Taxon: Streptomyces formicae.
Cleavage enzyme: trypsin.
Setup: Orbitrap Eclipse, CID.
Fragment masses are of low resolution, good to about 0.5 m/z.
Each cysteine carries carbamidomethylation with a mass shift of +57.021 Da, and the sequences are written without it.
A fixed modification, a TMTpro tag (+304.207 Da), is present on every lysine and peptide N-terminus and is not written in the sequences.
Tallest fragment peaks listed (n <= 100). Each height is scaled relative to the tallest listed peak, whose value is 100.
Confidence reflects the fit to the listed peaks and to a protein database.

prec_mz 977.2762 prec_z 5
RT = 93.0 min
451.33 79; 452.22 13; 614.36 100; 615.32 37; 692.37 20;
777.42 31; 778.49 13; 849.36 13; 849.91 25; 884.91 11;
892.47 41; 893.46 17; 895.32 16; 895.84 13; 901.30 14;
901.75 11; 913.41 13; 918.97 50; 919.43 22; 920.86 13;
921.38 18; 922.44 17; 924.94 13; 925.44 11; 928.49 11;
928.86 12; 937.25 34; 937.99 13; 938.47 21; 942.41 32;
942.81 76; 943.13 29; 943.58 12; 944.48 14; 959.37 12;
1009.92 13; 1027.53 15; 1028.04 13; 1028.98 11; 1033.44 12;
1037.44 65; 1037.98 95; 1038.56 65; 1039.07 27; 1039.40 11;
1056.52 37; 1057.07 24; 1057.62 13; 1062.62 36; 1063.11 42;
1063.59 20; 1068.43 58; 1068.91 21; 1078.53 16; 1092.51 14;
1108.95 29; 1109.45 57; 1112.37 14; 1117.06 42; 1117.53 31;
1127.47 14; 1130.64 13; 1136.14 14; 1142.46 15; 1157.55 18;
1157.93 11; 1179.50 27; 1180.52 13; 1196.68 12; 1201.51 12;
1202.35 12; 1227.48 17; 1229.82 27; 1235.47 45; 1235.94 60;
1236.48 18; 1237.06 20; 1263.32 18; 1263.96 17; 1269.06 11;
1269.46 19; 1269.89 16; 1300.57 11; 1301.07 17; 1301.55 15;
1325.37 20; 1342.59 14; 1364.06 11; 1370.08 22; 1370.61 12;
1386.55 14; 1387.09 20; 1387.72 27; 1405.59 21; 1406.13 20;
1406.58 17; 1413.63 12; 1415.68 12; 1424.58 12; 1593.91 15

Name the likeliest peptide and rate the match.
LFTDDDDTWGNGKPDDAQTAGVDAAYGAQVTWDYYK - high, 99%

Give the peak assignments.
614.36 y2, 1037.98 b13(2+), 451.33 y1, 892.47 y4, 615.32 y2 M+1, 777.42 y3, 1179.50 y6, 893.46 y4 M+1, 1227.48 b8, 1078.53 y5, 778.49 y3 M+1, 452.22 y1 M+1, 1180.52 y6 M+1, 1413.63 b9, 1300.57 b18(2+)

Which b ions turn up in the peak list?
b8, b9, b13 and b18.

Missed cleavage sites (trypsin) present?
No missed sites.